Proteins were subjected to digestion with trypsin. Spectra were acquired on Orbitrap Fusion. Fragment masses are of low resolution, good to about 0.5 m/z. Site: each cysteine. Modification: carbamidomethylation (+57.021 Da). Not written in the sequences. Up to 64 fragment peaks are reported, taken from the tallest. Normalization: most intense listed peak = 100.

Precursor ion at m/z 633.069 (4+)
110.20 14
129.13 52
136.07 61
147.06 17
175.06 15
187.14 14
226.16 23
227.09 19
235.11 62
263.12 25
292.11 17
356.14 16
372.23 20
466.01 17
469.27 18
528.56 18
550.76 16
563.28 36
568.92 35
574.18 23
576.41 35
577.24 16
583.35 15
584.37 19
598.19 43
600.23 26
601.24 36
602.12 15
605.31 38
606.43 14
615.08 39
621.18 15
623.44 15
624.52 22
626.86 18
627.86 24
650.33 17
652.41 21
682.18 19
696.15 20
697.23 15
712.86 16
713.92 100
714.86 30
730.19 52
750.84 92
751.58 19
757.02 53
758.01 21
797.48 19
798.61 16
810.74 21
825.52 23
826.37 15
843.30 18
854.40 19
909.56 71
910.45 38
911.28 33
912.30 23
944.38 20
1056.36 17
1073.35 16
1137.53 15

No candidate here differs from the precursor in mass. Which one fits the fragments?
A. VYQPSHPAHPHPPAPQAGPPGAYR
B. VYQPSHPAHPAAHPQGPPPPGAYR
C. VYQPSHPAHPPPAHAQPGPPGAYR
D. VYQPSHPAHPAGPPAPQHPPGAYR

Answer B: VYQPSHPAHPAAHPQGPPPPGAYR.

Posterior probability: 0.99
Matched peaks: 110.20 immonium H | 136.07 immonium Y | 175.06 y1 | 235.11 a2 | 263.12 b2 | 466.01 y4 | 550.76 y16^3+ | 563.28 y5 | 568.92 y11^2+ | 652.41 y19^3+ | 713.92 y21^3+ | 757.02 y15^2+ | 825.52 y16^2+ | 854.40 y8 | 909.56 y18^2+